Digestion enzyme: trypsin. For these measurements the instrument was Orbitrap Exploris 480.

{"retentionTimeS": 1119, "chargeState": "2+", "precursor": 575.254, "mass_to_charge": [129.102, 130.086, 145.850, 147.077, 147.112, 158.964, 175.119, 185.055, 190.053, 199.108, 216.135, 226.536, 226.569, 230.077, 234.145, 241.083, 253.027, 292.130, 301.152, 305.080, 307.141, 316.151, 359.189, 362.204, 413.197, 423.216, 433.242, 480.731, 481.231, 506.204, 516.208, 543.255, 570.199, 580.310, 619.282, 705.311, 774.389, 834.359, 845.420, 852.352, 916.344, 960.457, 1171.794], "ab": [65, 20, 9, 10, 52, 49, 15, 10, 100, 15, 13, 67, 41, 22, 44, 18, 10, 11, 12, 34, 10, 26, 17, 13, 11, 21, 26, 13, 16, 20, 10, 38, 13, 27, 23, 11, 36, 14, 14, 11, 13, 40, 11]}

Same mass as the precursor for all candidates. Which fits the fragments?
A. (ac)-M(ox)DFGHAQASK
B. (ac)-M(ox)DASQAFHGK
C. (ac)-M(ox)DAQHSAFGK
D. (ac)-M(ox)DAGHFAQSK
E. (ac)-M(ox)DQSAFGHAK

The answer is D, (ac)-M(ox)DAGHFAQSK. Count of matched b and y ions: 10 for A, 8 for B, 8 for C, 14 for D and 8 for E.

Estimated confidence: very strong
Fragment assignments: 129.102 -> y1-18; 130.086 -> y1-17; 147.112 -> y1; 190.053 -> b1; 216.135 -> y2-18; 234.145 -> y2; 241.083 -> b2-64; 305.080 -> b2; 359.189 -> y6^2+; 362.204 -> y3; 413.197 -> internal AGHF; 423.216 -> y8^2+; 433.242 -> y4; 480.731 -> y9^2+; 481.231 -> y9^2+ isotope; 543.255 -> parent-64^2+; 570.199 -> b5; 580.310 -> y5; 774.389 -> y7; 845.420 -> y8; 960.457 -> y9